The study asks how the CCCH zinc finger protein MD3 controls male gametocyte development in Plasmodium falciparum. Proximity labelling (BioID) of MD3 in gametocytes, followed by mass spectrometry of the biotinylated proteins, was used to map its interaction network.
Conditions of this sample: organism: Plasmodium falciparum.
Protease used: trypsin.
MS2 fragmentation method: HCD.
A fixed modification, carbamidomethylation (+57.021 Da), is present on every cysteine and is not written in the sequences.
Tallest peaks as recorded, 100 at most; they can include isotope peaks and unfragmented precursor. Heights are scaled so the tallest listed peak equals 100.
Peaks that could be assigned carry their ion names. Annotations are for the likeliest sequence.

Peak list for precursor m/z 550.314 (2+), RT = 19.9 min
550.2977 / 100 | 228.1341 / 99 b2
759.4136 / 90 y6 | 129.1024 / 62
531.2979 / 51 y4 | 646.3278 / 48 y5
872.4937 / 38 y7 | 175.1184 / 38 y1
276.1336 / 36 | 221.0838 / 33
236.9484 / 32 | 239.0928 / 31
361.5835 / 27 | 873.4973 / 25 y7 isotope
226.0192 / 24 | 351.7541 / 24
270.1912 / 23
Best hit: INIIDNNKR
Posterior probability: 99%
Modifications: none
Calculated mass: 1098.6146 Da
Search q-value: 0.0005
Precursor neutral mass: 1098.613 Da
Order not shown by the fragments: I1-N2, N6-K8